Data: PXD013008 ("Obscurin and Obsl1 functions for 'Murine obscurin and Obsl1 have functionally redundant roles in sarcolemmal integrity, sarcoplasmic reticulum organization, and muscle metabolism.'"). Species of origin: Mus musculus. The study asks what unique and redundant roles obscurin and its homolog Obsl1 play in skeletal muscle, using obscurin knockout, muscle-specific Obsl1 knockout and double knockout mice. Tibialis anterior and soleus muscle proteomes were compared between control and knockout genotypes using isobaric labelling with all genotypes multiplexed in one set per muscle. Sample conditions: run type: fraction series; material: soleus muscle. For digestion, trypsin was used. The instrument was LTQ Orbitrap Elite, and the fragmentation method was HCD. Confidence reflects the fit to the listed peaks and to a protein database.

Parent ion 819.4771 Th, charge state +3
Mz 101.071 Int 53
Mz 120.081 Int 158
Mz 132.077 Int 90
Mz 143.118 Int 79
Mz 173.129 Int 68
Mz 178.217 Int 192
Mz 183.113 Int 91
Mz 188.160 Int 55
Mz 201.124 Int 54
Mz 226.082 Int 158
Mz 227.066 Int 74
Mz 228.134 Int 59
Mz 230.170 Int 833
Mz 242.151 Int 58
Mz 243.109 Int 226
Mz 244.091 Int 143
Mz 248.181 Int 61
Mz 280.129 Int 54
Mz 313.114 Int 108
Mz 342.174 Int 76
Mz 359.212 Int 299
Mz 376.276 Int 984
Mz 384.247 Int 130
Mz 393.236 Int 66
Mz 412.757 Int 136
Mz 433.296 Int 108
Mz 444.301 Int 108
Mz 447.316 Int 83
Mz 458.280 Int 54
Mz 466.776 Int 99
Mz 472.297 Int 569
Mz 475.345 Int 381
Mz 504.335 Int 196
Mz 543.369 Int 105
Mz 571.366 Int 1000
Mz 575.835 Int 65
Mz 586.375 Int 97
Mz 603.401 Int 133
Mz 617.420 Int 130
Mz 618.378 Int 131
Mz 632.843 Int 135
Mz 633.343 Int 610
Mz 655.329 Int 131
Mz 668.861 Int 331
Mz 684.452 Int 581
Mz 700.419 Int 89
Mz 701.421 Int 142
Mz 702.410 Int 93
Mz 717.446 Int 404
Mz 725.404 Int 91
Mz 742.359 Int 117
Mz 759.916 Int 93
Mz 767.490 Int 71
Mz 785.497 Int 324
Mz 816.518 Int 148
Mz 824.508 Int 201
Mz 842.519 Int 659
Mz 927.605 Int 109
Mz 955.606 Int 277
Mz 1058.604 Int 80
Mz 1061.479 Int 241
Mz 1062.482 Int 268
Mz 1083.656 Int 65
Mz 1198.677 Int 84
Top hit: (tmt)-ELVLTGLQDSLNQVNQVK(tmt) (confidence 0.99)
Formula: C102[13C]8H188N26[15N]2O34; Theoretical neutral mass: 2455.4052 Da; Share of listed intensity explained: 65%; Backbone bonds with an ion: 15 of 17; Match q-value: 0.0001; Organism: Mus musculus; Measured neutral mass: 2455.409 Da; Residues whose order the peaks leave open: S10-L11, N12-Q13
Fragment ions: Imm-Q (101.071), int SL-CO (173.129), int SL-H2O (183.113), int SL (201.124), int LN (228.134), whole tag (230.170), int LQ (242.151), int NQ (243.109), int QD (244.091), b(1) (359.212), y(1) (376.276), a(2) (444.301), b(2) (472.297), y(2) (475.345), a(3) (543.369), b(3) (571.366), y(3)-NH3 (586.375), y(3) (603.401), b(4) (684.452), y(4)-NH3 (700.419), y(4) (717.446), b(5)-H2O (767.490), b(5) (785.497), y(5) (816.518), b(6)-H2O (824.508), b(6) (842.519), a(7) (927.605), b(7) (955.606), y(7) (1058.604), b(8) (1083.656), b(9) (1198.677)
Another precursor seems to contribute: (tmt)-YFDSFGDLSSASAIM(ox)GNAK(tmt) [z=3] - y(2) (447.316), y(4) (618.378), b(3) (655.329), b(4) (742.359), b(7) (1061.479)